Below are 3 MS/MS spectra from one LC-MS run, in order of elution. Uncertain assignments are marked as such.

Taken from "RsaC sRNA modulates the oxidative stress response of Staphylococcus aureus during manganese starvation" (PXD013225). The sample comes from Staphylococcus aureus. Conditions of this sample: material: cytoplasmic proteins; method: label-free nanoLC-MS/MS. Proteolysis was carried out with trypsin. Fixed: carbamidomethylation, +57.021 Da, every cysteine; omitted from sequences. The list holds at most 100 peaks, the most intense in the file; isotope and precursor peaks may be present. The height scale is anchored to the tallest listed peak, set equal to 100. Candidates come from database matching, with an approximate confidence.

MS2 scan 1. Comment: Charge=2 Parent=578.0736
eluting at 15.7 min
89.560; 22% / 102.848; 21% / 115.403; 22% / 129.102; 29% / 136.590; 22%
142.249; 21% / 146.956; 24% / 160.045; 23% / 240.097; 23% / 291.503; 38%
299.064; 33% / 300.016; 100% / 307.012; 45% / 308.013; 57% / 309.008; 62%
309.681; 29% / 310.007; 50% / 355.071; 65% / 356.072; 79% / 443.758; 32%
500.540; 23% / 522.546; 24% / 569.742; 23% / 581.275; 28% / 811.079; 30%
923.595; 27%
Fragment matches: no ion series assigned
Top hit: no reliable match

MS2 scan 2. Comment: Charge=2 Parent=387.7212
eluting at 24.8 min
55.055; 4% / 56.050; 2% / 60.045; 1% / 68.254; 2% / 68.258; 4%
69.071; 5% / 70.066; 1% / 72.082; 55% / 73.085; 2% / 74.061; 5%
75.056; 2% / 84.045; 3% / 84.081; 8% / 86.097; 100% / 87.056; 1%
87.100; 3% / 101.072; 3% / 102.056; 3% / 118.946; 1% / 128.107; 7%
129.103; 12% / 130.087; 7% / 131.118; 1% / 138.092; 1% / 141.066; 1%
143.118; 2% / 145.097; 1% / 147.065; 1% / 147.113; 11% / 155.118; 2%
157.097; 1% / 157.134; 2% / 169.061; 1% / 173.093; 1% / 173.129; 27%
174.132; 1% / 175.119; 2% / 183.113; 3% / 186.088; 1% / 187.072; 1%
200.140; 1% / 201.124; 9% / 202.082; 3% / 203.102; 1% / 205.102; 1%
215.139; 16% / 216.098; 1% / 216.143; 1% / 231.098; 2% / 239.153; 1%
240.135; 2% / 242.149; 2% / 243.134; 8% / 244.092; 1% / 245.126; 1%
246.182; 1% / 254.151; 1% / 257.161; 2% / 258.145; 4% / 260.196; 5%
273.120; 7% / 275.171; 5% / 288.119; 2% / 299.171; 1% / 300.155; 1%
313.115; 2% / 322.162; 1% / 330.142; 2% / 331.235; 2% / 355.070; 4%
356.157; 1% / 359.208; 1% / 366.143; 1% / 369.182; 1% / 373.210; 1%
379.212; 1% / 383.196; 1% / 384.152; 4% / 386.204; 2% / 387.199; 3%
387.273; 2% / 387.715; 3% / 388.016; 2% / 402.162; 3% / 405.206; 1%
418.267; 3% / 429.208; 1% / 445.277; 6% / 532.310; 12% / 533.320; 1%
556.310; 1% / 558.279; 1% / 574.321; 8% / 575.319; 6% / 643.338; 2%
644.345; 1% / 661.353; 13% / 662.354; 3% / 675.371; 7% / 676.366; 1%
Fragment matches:
86.097: immonium L/I
215.139: a2+
661.353: y6+
532.310: y5+
129.103: y1-H2O+
147.113: y1+
201.124: y4-NH3++
84.081: immonium K-NH3
243.134: b2+
130.087: y1-NH3+
273.120: int NSA
260.196: y2+
258.145: y5-NH3++
84.045: immonium E-H2O
402.162: int ENSA
202.082: int NS
102.056: immonium E
87.100: immonium L/I isotope
418.267: y4+
662.354: y6+ isotope
331.235: y3+
643.338: y6-H2O+
386.204: int NSAI
60.045: immonium S
87.056: immonium N
379.212: precursor-NH3++
216.143: a2+ isotope
244.092: int EN
644.345: y6-H2O+ isotope
216.098: int EN-CO
Top hit: IENSAIK
Probability: 0.95
Other possibilities: -
Modified residues: none
Cleavages seen: 6 of 6
Taxon: Staphylococcus aureus
Residues whose order the peaks leave open: none

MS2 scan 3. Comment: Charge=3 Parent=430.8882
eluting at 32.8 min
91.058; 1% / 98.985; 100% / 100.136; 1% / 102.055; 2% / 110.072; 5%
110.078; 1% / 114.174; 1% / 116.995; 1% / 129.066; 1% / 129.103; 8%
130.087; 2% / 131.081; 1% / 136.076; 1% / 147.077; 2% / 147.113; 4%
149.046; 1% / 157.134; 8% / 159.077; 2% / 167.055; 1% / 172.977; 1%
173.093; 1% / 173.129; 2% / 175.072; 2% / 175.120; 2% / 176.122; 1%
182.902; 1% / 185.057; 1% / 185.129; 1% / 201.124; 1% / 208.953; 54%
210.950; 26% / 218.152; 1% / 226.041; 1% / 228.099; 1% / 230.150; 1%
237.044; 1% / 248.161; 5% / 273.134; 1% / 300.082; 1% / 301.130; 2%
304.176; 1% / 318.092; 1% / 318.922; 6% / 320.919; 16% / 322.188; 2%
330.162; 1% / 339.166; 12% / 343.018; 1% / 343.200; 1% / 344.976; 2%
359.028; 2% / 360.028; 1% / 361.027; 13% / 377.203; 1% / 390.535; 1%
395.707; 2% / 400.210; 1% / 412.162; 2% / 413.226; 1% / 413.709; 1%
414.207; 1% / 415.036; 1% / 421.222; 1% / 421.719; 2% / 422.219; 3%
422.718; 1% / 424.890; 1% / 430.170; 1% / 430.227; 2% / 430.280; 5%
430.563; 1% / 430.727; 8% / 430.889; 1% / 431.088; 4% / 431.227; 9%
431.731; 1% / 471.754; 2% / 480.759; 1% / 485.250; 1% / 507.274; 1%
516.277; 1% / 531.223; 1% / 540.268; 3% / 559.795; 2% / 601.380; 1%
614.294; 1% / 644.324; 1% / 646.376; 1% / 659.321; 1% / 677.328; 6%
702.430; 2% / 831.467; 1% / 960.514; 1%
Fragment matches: no ion series assigned
Top hit: no confident match